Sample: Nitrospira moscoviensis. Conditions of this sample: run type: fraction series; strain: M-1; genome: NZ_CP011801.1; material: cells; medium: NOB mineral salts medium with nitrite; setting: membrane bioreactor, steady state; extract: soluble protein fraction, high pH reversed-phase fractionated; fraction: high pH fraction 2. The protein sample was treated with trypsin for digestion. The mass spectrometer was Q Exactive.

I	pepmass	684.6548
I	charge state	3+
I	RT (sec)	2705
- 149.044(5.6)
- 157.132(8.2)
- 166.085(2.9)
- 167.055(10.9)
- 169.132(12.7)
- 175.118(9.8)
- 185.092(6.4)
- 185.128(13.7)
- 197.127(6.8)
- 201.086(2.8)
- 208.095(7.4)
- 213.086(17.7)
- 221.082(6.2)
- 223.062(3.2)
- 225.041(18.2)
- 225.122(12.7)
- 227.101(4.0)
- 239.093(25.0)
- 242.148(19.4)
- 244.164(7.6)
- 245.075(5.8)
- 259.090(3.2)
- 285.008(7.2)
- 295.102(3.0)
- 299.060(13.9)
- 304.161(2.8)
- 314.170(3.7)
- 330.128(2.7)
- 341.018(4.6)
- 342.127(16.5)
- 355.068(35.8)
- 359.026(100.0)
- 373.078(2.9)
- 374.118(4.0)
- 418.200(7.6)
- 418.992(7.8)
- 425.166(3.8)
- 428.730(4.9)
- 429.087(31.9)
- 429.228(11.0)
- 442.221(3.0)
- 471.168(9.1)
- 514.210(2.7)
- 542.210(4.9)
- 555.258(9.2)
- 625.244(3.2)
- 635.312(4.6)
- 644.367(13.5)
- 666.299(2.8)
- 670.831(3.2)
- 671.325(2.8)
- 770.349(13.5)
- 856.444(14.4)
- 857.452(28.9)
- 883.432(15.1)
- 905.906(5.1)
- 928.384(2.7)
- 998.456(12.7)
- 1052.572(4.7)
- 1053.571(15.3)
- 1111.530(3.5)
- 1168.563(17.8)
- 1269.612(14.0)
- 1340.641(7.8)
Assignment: IQPDEEATGLDLSQHNER
Confidence: 0.99
Next best: none in contention
Mods: none
Formula: C84H134N26O34
Monoisotopic mass: 2050.9556 Da
Precursor error: -6.3 ppm
Cleavages seen: 12 of 17
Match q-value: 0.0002
Protein match: Ammonium transporter (amtB, A0A0K2G9S7)
Location: 421-438
Measured neutral mass: 2050.943 Da
Annotated peaks: 175.118 -> y1+, 304.161 -> y2+, 418.200 -> y3+, 555.258 -> y4+, 770.349 -> y6+, 883.432 -> y7+, 442.221 -> y7++, 998.456 -> y8+, 1111.530 -> y9+, 1168.563 -> y10+, 1269.612 -> y11+, 635.312 -> y11++, 1340.641 -> y12+, 670.831 -> y12++, 905.906 -> y16++, 242.148 -> b2+, 666.299 -> y5-NH3+, 225.122 -> b2-NH3+, 330.128 -> internal EEA, 342.127 -> internal PDE, 374.118 -> internal DEE, 429.228 -> internal LDLS, 471.168 -> internal PDEE, 542.210 -> internal PDEEA
Apparently also in the isolation window: LAEPVPDGPTTIR, charge 2, m/z 683.37; its peaks: 185.128 -> b2+, 314.170 -> b3+, 644.367 -> y6+, 856.444 -> y8+, 1052.572 -> y10+